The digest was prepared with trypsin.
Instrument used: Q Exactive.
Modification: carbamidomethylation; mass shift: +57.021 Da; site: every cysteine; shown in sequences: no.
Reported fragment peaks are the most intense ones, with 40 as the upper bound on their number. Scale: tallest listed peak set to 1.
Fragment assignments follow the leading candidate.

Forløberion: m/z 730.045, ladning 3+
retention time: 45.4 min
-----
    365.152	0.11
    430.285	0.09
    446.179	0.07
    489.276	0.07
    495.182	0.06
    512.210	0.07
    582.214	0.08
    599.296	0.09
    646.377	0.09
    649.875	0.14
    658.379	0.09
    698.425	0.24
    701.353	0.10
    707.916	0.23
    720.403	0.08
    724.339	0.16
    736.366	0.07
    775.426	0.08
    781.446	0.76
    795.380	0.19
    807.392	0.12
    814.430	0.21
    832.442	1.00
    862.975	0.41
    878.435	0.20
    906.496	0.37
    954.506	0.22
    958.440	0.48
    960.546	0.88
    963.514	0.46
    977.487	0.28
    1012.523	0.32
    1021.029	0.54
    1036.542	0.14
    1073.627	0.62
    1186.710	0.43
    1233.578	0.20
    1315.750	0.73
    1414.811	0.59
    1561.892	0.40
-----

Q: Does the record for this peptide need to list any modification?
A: No, nothing to report.

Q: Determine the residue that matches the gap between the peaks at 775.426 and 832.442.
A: Spacing 57.016 -> glycine (G), residue mass 57.021.

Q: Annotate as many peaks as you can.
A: 646.377 [y6], 775.426 [y7], 832.442 [y8], 960.546 [y9], 1073.627 [y10], 1186.710 [y11], 1315.750 [y12], 658.379 [y12(2+)], 1414.811 [y13], 707.916 [y13(2+)], 1561.892 [y14], 781.446 [y14(2+)], 862.975 [y15(2+)], 906.496 [y16(2+)], 963.514 [y17(2+)], 1021.029 [y18(2+)], 814.430 [y8-H2O], 649.875 [y12-NH3(2+)], 954.506 [y17-H2O(2+)], 1012.523 [b18-H2O(2+)]

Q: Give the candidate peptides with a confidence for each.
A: FDNSYFVELLKGESEGLLK
Match confidence: 99%

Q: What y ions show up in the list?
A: y6, y7, y8, y9, y10, y11, y12, y13, y14, y15, y16, y17 and y18.

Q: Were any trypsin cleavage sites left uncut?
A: The missed-cleavage count is 1, with no cut after K11.